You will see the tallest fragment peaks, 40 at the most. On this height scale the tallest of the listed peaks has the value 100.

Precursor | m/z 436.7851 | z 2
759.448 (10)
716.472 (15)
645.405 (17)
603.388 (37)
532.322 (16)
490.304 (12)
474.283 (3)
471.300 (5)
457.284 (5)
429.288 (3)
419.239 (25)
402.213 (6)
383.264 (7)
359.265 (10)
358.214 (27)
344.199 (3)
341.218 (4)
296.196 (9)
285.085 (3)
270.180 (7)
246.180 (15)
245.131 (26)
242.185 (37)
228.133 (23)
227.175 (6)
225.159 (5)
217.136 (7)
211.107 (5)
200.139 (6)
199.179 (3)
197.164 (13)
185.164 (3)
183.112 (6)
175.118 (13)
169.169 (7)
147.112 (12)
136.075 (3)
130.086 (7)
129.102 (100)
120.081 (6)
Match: [Carbamidomethyl]-VIIMLVK
Posterior probability: 0.85
Theoretical neutral mass: 871.5565 Da
Error: -1.0 ppm
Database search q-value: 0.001
Protein match: 6-phosphogluconate dehydrogenase, decarboxylating 2 (PGD2, Q9FWA3)
Measured neutral mass: 871.556 Da
Order not shown by the fragments: none
Assigned peaks: 129.102 a1; 242.185 a2; 603.388 y5; 358.214 int(IIM); 245.131 int(IM); 716.472 y6; 246.180 y2; 147.112 y1; 490.304 y4; 359.265 y3; 217.136 int(IM-CO); 383.264 b3; 130.086 y1-NH3; 270.180 b2; 227.175 int(II); 471.300 int(IIML); 457.284 int(IMLV); 199.179 int(II-CO); 344.199 int(MLV)

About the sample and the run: Sample source (organism): Arabidopsis thaliana. Experimental condition: material: anthers; time: flower stage 12-15; extract: immunoprecipitate. Proteins were subjected to digestion with trypsin. Fragmentation: HCD; instrument: LTQ.